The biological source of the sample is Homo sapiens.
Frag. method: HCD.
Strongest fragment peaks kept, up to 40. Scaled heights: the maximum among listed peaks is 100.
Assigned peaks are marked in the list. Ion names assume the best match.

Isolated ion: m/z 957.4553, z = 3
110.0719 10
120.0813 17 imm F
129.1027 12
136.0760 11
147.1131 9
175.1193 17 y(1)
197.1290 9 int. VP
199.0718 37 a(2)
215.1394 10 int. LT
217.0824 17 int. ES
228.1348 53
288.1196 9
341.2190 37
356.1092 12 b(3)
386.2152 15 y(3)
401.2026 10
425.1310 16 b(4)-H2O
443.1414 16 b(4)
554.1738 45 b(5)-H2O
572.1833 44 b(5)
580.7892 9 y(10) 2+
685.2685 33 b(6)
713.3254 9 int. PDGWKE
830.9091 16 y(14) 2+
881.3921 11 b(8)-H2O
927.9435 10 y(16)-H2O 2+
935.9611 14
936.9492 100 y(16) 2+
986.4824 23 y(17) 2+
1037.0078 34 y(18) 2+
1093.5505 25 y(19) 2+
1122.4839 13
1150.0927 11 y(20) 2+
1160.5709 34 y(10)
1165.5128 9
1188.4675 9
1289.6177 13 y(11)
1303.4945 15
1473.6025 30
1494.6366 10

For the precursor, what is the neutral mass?
Applying (m/z − 1.00728) × 3 yields 2869.344 Da.

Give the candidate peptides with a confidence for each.
* (pyro)-QDESELLTVPDGWKEPAFSKEDNPR (prob. 99%)

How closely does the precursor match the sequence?
With a calculated m/z of 957.4542, the error comes to +1.2 ppm.

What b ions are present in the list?
b3, b4, b5 and b6.

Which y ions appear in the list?
y1, y3, y10, y11, y14, y16, y17, y18, y19 and y20.